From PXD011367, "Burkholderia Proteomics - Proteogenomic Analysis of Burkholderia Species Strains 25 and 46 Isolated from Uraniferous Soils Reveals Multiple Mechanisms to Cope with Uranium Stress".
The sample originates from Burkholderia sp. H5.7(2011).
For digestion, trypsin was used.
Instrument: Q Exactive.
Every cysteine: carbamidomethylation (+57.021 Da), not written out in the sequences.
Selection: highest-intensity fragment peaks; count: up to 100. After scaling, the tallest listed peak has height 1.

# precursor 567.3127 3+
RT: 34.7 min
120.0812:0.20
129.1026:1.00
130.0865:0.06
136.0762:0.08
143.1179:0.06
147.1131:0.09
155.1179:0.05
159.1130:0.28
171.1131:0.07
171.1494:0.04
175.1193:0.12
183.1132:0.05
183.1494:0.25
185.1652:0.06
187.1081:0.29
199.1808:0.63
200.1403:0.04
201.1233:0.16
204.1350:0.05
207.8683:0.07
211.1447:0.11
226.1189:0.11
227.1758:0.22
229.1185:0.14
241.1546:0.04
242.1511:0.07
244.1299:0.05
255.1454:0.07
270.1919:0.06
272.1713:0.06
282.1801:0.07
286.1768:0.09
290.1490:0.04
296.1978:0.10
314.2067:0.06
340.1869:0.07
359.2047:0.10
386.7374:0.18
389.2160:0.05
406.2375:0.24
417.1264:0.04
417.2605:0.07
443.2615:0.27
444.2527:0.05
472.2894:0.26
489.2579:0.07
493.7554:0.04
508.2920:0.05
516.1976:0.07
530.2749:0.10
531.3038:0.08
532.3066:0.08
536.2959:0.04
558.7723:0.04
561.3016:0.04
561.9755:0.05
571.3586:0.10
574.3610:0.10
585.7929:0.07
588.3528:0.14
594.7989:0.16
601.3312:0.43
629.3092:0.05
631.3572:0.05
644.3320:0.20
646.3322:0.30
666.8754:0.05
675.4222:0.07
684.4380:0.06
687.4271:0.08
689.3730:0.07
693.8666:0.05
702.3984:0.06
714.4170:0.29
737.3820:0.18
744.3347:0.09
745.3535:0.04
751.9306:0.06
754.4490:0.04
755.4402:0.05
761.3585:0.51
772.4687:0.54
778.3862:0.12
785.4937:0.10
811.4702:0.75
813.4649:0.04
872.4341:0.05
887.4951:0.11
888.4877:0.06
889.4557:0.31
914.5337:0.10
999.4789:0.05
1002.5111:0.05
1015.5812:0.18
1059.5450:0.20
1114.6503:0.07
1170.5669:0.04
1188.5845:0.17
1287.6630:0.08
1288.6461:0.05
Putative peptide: RIFNDDKPLELSPR, 99%
Chemical formula: C75H122N22O23 | Monoisotopic mass: 1698.9053 Da | Error: +6.4 ppm | Explained intensity: 31% | Cleavages seen: 12 of 13 | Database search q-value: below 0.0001 | Source protein: DNA-binding response regulator (basR_6, A0A081V8M4) | Position in protein: 143-156 | Precursor neutral mass: 1698.916 Da
Assignments:
120.0812: immonium F
175.1193: y1
255.1454: y2-NH3
270.1919: b2
272.1713: y2
340.1869: int. PLE
359.2047: y3
406.2375: y7++
417.2605: b3
472.2894: y4
493.7554: b8++
531.3038: b4
561.3016: parent-H2O+++
601.3312: y5
629.3092: b5-NH3
646.3322: b5
714.4170: y6
744.3347: b6-NH3
761.3585: b6
811.4702: y7
872.4341: b7-NH3
889.4557: b7